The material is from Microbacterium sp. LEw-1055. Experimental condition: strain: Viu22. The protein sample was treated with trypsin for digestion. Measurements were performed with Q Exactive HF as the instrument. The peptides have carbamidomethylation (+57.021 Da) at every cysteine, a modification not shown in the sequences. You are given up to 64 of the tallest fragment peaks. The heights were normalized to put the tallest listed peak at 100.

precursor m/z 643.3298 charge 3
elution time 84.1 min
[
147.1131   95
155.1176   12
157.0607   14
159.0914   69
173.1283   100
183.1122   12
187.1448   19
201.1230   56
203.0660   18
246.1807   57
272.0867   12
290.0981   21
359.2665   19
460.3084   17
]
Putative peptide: LSSDSAWEHDVQITLVK
Reliability: 90%
Modified residues: none; Elemental formula: C85H134N22O29; Calculated mass: 1926.9687 Da; Precursor mass error: -0.6 ppm; Cleavages seen: 5 of 16; Observed mass: 1926.968 Da; Order not fixed by the main ion series: L1-S2, S3-I13
Peak identities:
[
147.1131   95 <y1>
155.1176   12 <?>
157.0607   14 <?>
159.0914   69 <imm W>
173.1283   100 <a2>
183.1122   12 <b2-H2O>
187.1448   19 <?>
201.1230   56 <b2>
203.0660   18 <internal SD>
246.1807   57 <y2>
272.0867   12 <internal SSD-H2O>
290.0981   21 <internal SSD>
359.2665   19 <y3>
460.3084   17 <y4>
]